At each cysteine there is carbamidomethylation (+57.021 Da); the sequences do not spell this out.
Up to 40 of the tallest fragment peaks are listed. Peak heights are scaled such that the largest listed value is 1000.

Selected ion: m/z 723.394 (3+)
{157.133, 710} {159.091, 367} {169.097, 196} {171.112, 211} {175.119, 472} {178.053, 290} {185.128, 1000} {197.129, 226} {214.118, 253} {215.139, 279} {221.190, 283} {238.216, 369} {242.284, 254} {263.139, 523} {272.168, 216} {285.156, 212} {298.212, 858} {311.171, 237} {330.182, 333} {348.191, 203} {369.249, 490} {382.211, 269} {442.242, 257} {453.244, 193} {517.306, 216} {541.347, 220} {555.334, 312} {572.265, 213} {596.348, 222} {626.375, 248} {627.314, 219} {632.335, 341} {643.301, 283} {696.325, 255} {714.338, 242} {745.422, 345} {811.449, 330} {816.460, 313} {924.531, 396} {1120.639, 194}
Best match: ALLAWAGQLLTAVAGDSVAAAAAG [0.90]
Backbone bonds with an ion: 6 of 23
Source protein: Transcription-repair-coupling factor (mfd, Q0RCG4)
Location: 1223-1246
Protein's organism: Frankia alni
Precursor neutral mass: 2167.160 Da
Order taken from the database: A1-L2, A6-Q8, L10-G24
Assigned peaks: 157.133 a2, 159.091 W immonium, 185.128 b2, 214.118 int(AAA), 285.156 int(AAAA), 298.212 b3, 369.249 b4, 442.242 int(LAWA), 555.334 b5, 714.338 y9-H2O, 811.449 b8, 924.531 b9

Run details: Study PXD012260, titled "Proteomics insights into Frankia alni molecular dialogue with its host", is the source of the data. The biological source of the sample is Frankia alni ACN14a. Recorded for this sample: strain: ACN14a. Protease for the digest: trypsin. Analysis was carried out on Q Exactive.